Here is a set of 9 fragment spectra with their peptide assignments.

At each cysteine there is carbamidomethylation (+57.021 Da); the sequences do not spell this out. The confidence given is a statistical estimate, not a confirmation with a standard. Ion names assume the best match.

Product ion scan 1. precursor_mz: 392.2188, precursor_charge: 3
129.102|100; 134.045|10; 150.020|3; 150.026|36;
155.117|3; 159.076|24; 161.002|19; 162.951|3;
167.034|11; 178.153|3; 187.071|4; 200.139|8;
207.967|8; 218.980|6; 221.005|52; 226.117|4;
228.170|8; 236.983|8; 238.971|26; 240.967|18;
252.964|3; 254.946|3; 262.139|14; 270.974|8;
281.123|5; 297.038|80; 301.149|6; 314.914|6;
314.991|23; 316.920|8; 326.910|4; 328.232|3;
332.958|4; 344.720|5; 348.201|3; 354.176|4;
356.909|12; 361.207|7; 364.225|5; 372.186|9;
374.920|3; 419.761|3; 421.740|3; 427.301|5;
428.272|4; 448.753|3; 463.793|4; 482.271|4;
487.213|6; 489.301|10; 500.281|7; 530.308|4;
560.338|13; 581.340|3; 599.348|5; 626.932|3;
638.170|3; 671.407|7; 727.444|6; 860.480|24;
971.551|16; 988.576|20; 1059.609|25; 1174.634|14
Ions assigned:
134.045 y1 +D
262.139 y2 +K
361.207 y3 +V
489.301 y4 +K
560.338 y5 +A
344.720 y6++ +K
860.480 y8 +GD
988.576 y9 +K
1059.609 y10 +A
530.308 y10++
187.071 b2 +DA
372.186 b4 +KG
487.213 b5 +D
671.407 y6-NH3
421.740 y8-H2O++
971.551 y9-NH3
354.176 b4-H2O
159.076 a2
1174.634 parent
301.149 int KGD
328.232 int KAK
427.301 int KAKV
Interpretation: DAKGDKAKVKD
Confidence: 0.99
Other contenders: -
Molecular formula: C49H87N15O18
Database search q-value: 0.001
Residues the ladder does not order: none

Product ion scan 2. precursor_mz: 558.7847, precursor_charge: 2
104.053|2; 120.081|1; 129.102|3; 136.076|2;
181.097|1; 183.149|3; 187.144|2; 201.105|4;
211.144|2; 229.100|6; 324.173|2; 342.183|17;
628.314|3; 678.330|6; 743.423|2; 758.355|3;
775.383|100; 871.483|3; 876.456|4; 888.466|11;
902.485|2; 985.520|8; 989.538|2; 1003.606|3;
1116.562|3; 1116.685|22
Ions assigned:
678.330 y6
775.383 y7 +P
888.466 y8 +I
985.520 y9 +P
229.100 b2 +MP
342.183 b3 +I
758.355 y7-NH3
324.173 b3-H2O
201.105 a2
1116.562 parent
183.149 int PI-CO
211.144 int PI
104.053 immonium M
120.081 immonium F
Interpretation: MPIPGGNQRF
Confidence: 0.90
Other contenders: -
Molecular formula: C49H77N15O13S
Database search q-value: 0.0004
Residues the ladder does not order: G5-F10

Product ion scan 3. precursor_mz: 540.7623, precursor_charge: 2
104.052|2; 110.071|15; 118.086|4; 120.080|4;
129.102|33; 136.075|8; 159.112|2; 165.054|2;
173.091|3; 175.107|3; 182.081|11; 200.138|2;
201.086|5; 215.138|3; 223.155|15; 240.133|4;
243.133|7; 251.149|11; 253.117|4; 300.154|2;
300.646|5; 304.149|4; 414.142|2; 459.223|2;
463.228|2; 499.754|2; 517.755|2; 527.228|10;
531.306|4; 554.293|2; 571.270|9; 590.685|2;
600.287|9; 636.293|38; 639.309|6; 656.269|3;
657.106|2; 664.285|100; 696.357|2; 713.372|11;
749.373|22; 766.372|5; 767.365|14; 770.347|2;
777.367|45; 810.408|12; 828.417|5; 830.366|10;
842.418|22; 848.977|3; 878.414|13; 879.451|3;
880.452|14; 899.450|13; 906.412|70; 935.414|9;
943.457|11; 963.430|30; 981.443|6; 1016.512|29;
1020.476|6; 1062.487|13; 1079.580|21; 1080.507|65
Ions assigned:
118.086 y1 +V
175.107 y2 +G
304.149 y3 +E
554.293 y5 +HL
830.366 y7 +M[Oxidation]E
943.457 y8 +I
251.149 b2 +HI
527.228 b4 +M[Oxidation]E
664.285 b5 +H
777.367 b6 +L
906.412 b7 +E
963.430 b8 +G
766.372 y7-CH4SO
879.451 y8-CH4SO
463.228 y8-H2O++
600.287 b5-CH4SO
713.372 b6-CH4SO
842.418 b7-CH4SO
223.155 a2
636.293 a5
749.373 a6
878.414 a7
1080.507 parent
215.138 int LE-CO
243.133 int LE
300.154 int LEG
414.142 int M[Oxidation]EH
104.052 immonium M
110.071 immonium H
Interpretation: HIM[Oxidation]EHLEGV
Confidence: 0.99
Other contenders: -
Molecular formula: C46H73N13O15S
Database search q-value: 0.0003
Residues the ladder does not order: M3-E4

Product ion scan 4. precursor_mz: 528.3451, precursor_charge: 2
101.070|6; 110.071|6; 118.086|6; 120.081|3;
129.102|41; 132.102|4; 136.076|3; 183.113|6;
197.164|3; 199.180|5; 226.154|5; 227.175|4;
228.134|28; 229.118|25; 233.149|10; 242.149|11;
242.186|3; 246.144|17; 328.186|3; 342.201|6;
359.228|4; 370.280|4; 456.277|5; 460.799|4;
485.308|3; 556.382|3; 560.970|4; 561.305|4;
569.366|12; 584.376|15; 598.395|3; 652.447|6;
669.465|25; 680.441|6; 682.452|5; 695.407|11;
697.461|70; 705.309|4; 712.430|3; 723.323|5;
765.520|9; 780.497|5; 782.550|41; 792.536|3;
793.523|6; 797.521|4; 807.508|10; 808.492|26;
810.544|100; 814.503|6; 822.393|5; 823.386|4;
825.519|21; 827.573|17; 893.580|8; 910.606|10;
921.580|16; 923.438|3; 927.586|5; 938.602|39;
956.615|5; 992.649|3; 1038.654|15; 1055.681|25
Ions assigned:
118.086 y1 +V
246.144 y2 +Q
359.228 y3 +L
814.503 y7
927.586 y8 +L
242.186 b2 +KL
370.280 b3 +K
485.308 b4 +D
584.376 b5 +V
697.461 b6 +L
810.544 b7 +L
938.602 b8 +Q
228.134 y2-H2O
229.118 y2-NH3
342.201 y3-NH3
792.536 b7-H2O
793.523 b7-NH3
921.580 b8-NH3
460.799 b8-H2O++
556.382 a5
669.465 a6
782.550 a7
910.606 a8
1055.681 parent
199.180 int LL-CO
227.175 int LL
242.149 int LQ
328.186 int DVL
101.070 immonium Q
Interpretation: KLKDVLLQV
Confidence: 0.99
Other contenders: -
Molecular formula: C49H90N12O13
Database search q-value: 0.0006
Residues the ladder does not order: none

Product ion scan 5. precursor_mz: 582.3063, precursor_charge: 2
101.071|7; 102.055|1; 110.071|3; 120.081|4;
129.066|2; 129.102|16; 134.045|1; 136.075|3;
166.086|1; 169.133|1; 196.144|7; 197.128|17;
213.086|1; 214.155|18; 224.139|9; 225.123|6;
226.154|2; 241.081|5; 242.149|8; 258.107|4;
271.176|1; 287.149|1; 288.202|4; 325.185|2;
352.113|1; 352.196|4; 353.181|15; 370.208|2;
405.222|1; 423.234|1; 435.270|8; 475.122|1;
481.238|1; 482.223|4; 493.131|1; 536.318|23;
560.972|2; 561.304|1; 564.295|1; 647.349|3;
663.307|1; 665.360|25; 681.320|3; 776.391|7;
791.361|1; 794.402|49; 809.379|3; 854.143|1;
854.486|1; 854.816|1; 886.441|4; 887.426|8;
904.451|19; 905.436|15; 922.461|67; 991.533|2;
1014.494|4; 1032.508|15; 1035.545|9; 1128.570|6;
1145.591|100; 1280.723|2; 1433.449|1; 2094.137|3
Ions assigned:
288.202 y2 +RL
435.270 y3 +F
536.318 y4 +T
665.360 y5 +E
794.402 y6 +E
922.461 y7 +Q
1035.545 y8 +L
242.149 b2 +QL
370.208 b3 +Q
1032.508 b8
271.176 y2-NH3
647.349 y5-H2O
776.391 y6-H2O
904.451 y7-H2O
905.436 y7-NH3
224.139 b2-H2O
225.123 b2-NH3
352.196 b3-H2O
353.181 b3-NH3
481.238 b4-H2O
482.223 b4-NH3
1014.494 b8-H2O
101.071 a1
214.155 a2
258.107 int QE
405.222 int TFR
102.055 immonium E
120.081 immonium F
Interpretation: QLQEETFRL
Confidence: 0.99
Other contenders: -
Molecular formula: C51H82N14O17
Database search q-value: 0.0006
Residues the ladder does not order: none

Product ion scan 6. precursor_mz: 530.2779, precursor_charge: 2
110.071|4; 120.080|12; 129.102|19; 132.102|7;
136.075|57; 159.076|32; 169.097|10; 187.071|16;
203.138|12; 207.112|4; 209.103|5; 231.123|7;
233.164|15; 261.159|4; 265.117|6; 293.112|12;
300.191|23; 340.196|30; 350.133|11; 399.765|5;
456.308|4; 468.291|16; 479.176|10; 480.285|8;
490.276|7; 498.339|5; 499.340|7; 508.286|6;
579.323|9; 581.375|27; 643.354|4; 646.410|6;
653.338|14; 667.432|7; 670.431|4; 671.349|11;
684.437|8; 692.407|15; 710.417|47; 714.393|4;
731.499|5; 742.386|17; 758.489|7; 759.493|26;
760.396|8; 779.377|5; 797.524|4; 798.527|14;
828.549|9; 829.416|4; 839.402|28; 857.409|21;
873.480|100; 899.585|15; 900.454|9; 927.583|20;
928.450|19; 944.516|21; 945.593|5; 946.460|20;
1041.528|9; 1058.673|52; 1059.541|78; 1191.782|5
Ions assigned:
132.102 y1 +L
203.138 y2 +A
340.196 y3 +H
468.291 y4 +K
581.375 y5 +L
710.417 y6 +E
873.480 y7 +Y
944.516 y8 +A
187.071 b2 +DA
350.133 b3 +Y
479.176 b4 +E
857.409 b7 +LKH
928.450 b8 +A
692.407 y6-H2O
839.402 b7-H2O
159.076 a2
829.416 a7
900.454 a8
1059.541 parent
209.103 int HA
265.117 int YE-CO
293.112 int YE
508.286 int ELKH
110.071 immonium H
136.075 immonium Y
Interpretation: DAYELKHAL
Confidence: 0.99
Other contenders: -
Molecular formula: C48H74N12O15
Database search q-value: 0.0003
Residues the ladder does not order: none

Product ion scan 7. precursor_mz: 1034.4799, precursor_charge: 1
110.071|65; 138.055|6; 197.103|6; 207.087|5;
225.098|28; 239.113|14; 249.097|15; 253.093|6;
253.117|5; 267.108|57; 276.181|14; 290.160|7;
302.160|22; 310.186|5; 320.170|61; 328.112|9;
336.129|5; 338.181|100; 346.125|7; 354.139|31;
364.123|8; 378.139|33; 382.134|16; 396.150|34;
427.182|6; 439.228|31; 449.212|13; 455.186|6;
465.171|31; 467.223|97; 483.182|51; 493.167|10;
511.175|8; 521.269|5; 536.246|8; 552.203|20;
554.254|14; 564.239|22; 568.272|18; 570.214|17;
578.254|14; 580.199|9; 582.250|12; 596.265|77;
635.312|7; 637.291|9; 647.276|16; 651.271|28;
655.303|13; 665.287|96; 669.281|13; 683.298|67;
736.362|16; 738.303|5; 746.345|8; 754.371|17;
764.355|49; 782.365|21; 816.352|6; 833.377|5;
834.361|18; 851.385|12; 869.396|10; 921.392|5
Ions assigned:
253.117 y2 +SF
834.361 y7
921.392 y8 +S
338.181 b3 +LSH
467.223 b4 +E
596.265 b5 +E
683.298 b6 +S
782.365 b7 +V
869.396 b8 +S
816.352 y7-H2O
449.212 b4-H2O
578.254 b5-H2O
665.287 b6-H2O
764.355 b7-H2O
851.385 b8-H2O
310.186 a3
439.228 a4
568.272 a5
655.303 a6
754.371 a7
197.103 int SH-CO
207.087 int SH-H2O
225.098 int SH
239.113 int HE-CO
249.097 int HE-H2O
267.108 int HE
328.112 int EES-H2O
336.129 int SHE-H2O
346.125 int EES
354.139 int SHE
378.139 int HEE-H2O
396.150 int HEE
483.182 int SHEE
110.071 immonium H
Interpretation: LSHEESVSF
Confidence: 0.99
Other contenders: -
Molecular formula: C45H67N11O17
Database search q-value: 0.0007
Residues the ladder does not order: none

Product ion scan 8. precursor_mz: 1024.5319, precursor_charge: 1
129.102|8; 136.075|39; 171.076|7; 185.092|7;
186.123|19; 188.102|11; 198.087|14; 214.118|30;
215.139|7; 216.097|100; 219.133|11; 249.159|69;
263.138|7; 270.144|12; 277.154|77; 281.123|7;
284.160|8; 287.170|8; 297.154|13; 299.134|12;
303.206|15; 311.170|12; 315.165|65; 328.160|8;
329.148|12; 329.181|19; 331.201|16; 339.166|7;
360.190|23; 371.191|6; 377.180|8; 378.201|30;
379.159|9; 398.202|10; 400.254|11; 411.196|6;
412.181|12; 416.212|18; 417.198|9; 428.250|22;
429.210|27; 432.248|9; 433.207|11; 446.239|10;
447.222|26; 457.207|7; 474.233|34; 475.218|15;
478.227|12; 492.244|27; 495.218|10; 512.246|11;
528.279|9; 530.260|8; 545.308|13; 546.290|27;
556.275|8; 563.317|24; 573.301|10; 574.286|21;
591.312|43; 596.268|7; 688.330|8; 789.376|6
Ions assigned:
219.133 y2 +TV
277.154 b2 +YL
378.201 b3 +T
492.244 b4 +N
591.312 b5 +V
416.212 y4-H2O
417.198 y4-NH3
474.233 b4-H2O
475.218 b4-NH3
573.301 b5-H2O
574.286 b5-NH3
688.330 b6-NH3
789.376 b7-NH3
249.159 a2
563.317 a5
297.154 int TNV-H2O
311.170 int LTN-H2O
315.165 int TNV
328.160 int NVN
329.181 int LTN
428.250 int LTNV
429.210 int TNVN
136.075 immonium Y
Interpretation: YLTNVNTTV
Confidence: 0.99
Other contenders: -
Molecular formula: C45H73N11O16
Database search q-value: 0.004
Residues the ladder does not order: Y1-L2, N6-T7, T8-V9

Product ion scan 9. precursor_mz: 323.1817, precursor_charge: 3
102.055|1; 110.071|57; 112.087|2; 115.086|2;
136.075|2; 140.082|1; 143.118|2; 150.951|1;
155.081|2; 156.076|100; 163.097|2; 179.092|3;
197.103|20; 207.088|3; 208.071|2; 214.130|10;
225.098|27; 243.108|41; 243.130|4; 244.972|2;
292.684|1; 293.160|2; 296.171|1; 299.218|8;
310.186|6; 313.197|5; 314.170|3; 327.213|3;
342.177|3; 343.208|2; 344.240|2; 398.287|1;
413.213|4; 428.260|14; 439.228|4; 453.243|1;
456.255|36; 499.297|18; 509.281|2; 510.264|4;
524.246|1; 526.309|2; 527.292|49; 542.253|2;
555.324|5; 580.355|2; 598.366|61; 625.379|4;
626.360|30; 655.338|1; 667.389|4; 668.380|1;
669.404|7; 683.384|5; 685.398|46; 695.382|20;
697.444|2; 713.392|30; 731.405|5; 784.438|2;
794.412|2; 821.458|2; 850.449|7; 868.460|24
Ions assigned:
156.076 y1 +H
243.108 y2 +S
342.177 y3 +V
413.213 y4 +A
542.253 y5 +E
655.338 y6 +L
868.460 y8 +GR
313.197 b3 +VGR
555.324 b5 +LE
626.360 b6 +A
225.098 y2-H2O
524.246 y5-H2O
794.412 y7-NH3
850.449 y8-H2O
296.171 b3-NH3
598.366 a6
214.130 int GR
314.170 int LEA
327.213 int GRL
456.255 int GRLE
102.055 immonium E
110.071 immonium H
112.087 immonium R-NH3
Interpretation: VGRLEAVSH
Confidence: 0.99
Other contenders: -
Molecular formula: C41H70N14O13
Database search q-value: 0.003
Residues the ladder does not order: G2-R3

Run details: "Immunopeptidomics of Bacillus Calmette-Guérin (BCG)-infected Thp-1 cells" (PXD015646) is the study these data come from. Data were acquired on peptides that had not been treated with a protease. The spectra were recorded on Orbitrap Fusion Lumos.